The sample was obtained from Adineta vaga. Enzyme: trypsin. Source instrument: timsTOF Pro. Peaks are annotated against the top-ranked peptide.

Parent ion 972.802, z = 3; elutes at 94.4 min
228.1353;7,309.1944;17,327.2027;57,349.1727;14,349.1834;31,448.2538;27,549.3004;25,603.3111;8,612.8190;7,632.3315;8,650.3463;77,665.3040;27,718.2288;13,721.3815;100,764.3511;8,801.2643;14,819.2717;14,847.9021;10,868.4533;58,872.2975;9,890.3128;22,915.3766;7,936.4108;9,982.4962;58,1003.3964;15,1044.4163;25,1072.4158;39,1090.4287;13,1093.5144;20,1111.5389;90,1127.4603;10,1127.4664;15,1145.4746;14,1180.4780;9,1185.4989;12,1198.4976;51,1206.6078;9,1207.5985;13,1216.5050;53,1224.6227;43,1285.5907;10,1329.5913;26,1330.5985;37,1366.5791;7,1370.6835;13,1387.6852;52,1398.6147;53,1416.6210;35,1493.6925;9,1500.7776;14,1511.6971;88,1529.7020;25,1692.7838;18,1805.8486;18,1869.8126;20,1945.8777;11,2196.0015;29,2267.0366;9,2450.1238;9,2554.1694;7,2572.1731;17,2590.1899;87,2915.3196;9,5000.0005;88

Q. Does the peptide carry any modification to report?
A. Yes. Present: carbamidomethylation on C8 and carbamidomethylation on C9.

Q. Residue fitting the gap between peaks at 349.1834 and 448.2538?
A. The gap amounts to 99.0704; the matching residue is valine (V) at residue mass 99.0684.

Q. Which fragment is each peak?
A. y3 = 349.1834; y4 = 448.2538; y5 = 549.3004; y6 = 650.3463; y7 = 721.3815; y8 = 868.4533; y9 = 982.4962; y10 = 1111.5389; y11 = 1224.6227; y11^2 = 612.8190; y12 = 1387.6852; y13 = 1500.7776; y24 = 2590.1899; b2 = 228.1353; b3 = 327.2027; b9 = 915.3766; b10 = 1044.4163; b11 = 1145.4746; b12 = 1216.5050; b13 = 1329.5913; b14 = 1416.6210; b15 = 1529.7020; b16 = 1692.7838; b17 = 1805.8486; b20 = 2196.0015; b21 = 2267.0366; y6-H2O = 632.3315; y10-H2O = 1093.5144; y11-H2O = 1206.6078; y11-NH3 = 1207.5985; y12-NH3 = 1370.6835; y24-H2O = 2572.1731; b3-H2O = 309.1944; b11-H2O = 1127.4603; b12-H2O = 1198.4976; b14-H2O = 1398.6147; b15-H2O = 1511.6971; b13 13C = 1330.5985

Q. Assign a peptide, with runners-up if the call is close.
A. QVVPGGGC[Carbamidomethyl]C[Carbamidomethyl]ETALSIYLENFATTVSSR
Probability correct: 99%
Also possible: -

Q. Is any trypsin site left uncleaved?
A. Zero.

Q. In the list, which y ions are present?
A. y3, y4, y5, y6, y7, y8, y9, y10, y11, y12, y13 and y24.

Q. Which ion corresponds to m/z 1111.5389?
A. m/z 1111.5389 is labelled y10, which refers to the last 10 residues (ENFATTVSSR), charge 1+.